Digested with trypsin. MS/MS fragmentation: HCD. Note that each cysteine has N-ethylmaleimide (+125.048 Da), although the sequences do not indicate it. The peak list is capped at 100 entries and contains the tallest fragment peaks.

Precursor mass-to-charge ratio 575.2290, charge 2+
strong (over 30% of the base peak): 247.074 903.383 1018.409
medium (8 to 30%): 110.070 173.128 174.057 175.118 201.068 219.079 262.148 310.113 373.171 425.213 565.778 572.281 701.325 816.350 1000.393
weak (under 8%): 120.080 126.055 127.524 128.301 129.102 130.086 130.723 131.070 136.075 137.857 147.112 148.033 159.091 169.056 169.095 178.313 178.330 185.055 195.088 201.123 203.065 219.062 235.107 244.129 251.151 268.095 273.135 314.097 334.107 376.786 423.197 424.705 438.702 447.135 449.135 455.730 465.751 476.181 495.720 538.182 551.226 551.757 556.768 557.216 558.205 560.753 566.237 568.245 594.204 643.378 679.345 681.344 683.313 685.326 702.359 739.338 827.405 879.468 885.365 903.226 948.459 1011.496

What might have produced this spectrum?
MDSDEFYSR
Assignment confidence: very high

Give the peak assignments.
{"y1": 175.118, "y2": 262.148, "y3": 425.213, "y4": 572.281, "y5": 701.325, "y6": 816.350, "y7": 903.383, "y8": 1018.409, "b2": 247.074, "b3": 334.107, "b4": 449.135, "y5-H2O": 683.313, "y7-H2O": 885.365, "y8-H2O": 1000.393, "a2": 219.079, "int(DS-H2O)": 185.055, "int(DS)": 203.065, "int(DSDE)": 447.135, "imm. F": 120.080, "imm. Y": 136.075}

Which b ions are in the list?
b2, b3 and b4.

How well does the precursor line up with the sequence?
A theoretical m/z of 575.2295 puts the error at -0.9 ppm.

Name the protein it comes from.
RHTO0S09e05226g1_1 (RHTO0S_09e05226g, A0A061B9F3, Rhodotorula toruloides), residues 682 to 690; the same sequence is also encoded elsewhere (other genes: 3).